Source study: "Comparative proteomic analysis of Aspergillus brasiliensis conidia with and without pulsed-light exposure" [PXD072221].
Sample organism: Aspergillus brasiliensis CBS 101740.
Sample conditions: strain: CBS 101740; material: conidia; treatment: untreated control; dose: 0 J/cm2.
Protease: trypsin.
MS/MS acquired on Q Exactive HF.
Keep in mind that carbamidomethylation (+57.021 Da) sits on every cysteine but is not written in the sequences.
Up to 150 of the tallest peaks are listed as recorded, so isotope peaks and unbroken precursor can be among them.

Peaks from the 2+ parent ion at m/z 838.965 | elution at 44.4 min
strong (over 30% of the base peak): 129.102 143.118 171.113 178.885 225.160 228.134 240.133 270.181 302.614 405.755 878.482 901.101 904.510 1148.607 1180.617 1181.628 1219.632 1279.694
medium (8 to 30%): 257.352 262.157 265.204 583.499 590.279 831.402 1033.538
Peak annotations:
  1180.617 y11
  1279.694 y12
  1181.628 y11 13C
  171.113 b2
  904.510 y9
  129.102 y1-H2O
  143.118 a2
  270.181 b3
Top hit: AVVQVFEGTSGIDVKK
Reliability: 90%
Modified residues: none
Formula: C75H125N19O24
Theoretical neutral mass: 1675.9145 Da
Matched intensity: 40%
Bonds covered: 5 of 15
Source protein: Vacuolar proton pump subunit B (ASPBRDRAFT_412521, A0A1L9UY17)
Location: 66-81
Neutral mass: 1675.915 Da
Order taken from the database: A1-V2, F6-E7, G8-K16